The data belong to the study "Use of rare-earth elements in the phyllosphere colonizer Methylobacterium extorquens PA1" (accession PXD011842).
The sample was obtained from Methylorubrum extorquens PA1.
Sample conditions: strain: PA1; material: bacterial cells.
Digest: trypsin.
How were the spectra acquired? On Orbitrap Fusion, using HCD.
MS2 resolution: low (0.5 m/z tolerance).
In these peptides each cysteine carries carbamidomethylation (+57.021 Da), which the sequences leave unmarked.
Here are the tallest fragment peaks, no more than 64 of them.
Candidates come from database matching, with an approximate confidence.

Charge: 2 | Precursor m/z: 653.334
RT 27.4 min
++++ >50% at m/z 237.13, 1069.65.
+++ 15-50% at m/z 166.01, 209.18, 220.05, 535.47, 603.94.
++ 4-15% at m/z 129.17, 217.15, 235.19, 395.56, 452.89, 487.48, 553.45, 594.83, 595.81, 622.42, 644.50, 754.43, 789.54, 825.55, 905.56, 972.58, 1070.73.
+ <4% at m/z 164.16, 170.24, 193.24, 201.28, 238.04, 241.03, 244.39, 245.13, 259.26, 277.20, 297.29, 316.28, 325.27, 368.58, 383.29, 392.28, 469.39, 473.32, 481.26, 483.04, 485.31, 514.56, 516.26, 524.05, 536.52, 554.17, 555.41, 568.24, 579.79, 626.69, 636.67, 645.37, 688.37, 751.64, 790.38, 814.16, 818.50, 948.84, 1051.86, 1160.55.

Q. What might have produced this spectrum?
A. VHPFAGAAYGTSK
Conf.: 99%

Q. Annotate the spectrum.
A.
b2: 237.13
y11: 1069.65
y11^2+: 535.47
a2: 209.18
y12^2+: 603.94
y11 13C: 1070.73
y12-H2O^2+: 594.83
y9: 825.55
y1-H2O: 129.17
y2-NH3: 217.15
y10: 972.58
parent-H2O^2+: 644.50
y8: 754.43
b4: 481.26
b3-H2O: 316.28
y5: 555.41
y4: 392.28

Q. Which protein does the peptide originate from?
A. Short-chain dehydrogenase/reductase SDR (fixR, A0A2N9AK72), residues 154 to 166; number of other genes with the same peptide: 1.

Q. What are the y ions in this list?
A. y4, y5, y8, y9, y10, y11 and y12.

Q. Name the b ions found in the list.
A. b2 and b4.

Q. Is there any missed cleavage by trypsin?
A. There are none.